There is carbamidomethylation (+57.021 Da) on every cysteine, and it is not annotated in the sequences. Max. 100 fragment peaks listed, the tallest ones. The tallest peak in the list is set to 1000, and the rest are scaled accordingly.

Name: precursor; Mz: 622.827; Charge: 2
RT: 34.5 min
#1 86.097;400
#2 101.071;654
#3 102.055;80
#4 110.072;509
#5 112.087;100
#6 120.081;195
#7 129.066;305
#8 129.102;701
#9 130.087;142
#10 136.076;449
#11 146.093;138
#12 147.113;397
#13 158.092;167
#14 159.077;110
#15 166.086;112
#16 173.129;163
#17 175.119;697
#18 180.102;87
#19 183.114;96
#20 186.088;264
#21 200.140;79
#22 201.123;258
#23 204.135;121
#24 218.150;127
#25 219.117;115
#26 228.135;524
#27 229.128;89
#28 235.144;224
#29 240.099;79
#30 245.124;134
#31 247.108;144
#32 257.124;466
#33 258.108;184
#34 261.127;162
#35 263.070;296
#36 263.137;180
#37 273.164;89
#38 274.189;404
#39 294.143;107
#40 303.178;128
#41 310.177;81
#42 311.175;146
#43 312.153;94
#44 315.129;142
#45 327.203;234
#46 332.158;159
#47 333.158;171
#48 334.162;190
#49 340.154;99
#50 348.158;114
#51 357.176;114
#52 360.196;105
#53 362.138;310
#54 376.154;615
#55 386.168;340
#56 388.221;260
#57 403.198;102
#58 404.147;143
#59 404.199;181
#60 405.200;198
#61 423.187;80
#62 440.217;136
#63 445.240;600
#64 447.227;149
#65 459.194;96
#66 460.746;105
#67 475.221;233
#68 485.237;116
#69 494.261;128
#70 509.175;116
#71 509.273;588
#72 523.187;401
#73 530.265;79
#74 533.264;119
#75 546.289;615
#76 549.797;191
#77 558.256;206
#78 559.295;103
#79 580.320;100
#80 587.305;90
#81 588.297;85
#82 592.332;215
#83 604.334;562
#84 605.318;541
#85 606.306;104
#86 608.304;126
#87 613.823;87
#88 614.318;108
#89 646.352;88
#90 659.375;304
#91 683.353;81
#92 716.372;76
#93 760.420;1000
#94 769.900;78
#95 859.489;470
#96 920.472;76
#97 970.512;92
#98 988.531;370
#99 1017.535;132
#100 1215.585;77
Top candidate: AGQEVTLTGPSGK (high)
Elemental formula: C52H89N15O20
Calculated mass: 1243.6408 Da
Intensity explained: 37%
Backbone bonds with an ion: 11 of 12
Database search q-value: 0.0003
Protein: ferredoxin--NADP(+) reductase (Esi_0238_0041, D7FSR5)
Residues whose order the peaks leave open: P10-S11
Ion assignments: 147.113 = y1 +K, 204.135 = y2 +G, 388.221 = y4 +PS, 445.240 = y5 +G, 546.289 = y6 +T, 659.375 = y7 +L, 760.420 = y8 +T, 859.489 = y9 +V, 988.531 = y10 +E, 587.305 = y12++ +GQ, 129.066 = b2 +AG, 257.124 = b3 +Q, 386.168 = b4 +E, 485.237 = b5 +V, 129.102 = y1-H2O, 130.087 = y1-NH3, 970.512 = y10-H2O, 549.797 = y11-H2O++, 240.099 = b3-NH3, 101.071 = a2, 229.128 = a3, 613.823 = precursor-H2O++, 614.318 = precursor-NH3++, 315.129 = GQE internal, 357.176 = QEV internal, 86.097 = imm(L/I), 102.055 = imm(E)

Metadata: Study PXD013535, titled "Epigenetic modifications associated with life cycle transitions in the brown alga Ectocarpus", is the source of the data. The sample comes from Ectocarpus siliculosus. Sample conditions: strain: Ec32; material: histones from isolated nuclei; extract: acid-extracted histones, SDS-PAGE gel band, protease digest. Enzymatic digestion was performed using trypsin. Acquisition details: instrument Q Exactive HF-X, fragmentation HCD.